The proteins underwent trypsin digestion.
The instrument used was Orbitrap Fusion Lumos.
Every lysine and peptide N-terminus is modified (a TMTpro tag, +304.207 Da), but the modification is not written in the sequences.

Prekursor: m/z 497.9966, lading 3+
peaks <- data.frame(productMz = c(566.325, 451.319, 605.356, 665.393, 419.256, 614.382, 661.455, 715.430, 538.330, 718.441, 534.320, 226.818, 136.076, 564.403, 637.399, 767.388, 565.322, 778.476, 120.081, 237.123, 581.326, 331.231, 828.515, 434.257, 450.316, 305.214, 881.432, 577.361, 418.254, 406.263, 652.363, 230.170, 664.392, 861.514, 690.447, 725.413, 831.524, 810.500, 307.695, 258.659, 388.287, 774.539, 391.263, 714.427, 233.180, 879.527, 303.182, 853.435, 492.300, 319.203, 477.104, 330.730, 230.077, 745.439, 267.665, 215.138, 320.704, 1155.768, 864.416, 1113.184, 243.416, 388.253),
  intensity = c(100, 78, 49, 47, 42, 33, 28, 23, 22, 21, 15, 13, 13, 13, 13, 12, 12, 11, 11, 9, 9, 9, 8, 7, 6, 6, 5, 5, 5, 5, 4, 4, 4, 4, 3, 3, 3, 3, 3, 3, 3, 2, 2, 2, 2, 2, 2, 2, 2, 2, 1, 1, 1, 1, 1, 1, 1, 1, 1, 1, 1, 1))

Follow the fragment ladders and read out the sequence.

For the precursor at m/z 497.9966 in charge state 3+, the neutral mass is 1490.968 Da.

From a start of water plus a proton (19.018), the y ions read from the C-terminal end:
y1 451.319: +432.301 = K(+304.21)
y2 564.403: +113.084 = L/I
y3 661.455: +97.052 = P
y4 774.539: +113.084 = L/I
Whole peptide (MH+) minus the last y ion: 717.44 = a stretch that the mass alone does not identify

The b series is read from the N-terminus and starts from a proton (1.007):
b1 406.263: +405.256 = T with the terminal +304.21
b2 534.320: +128.057 = Q
b3 605.356: +71.036 = A
b4 718.441: +113.085 = L/I
b5 831.524: +113.083 = L/I
Subtract the last b ion from the whole peptide (MH+, less water): 642.44 = a stretch that the mass alone does not identify

It matches TQAILPLK, which is 1490.968 Da by calculation. The mass differences alone cannot distinguish L from I.

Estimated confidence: 99%
Identified fragments: 305.214 = intact tag, 331.231 = y3(2+), 406.263 = b1, 451.319 = y1, 534.320 = b2, 564.403 = y2, 577.361 = a3, 605.356 = b3, 661.455 = y3, 690.447 = a4, 718.441 = b4, 774.539 = y4, 831.524 = b5
Another precursor seems to contribute: NFVLTYK (3+, m/z 498.31): 566.325 = b2, 614.382 = y2, 665.393 = b3, 715.430 = y3, 778.476 = b4, 828.515 = y4, 879.527 = b5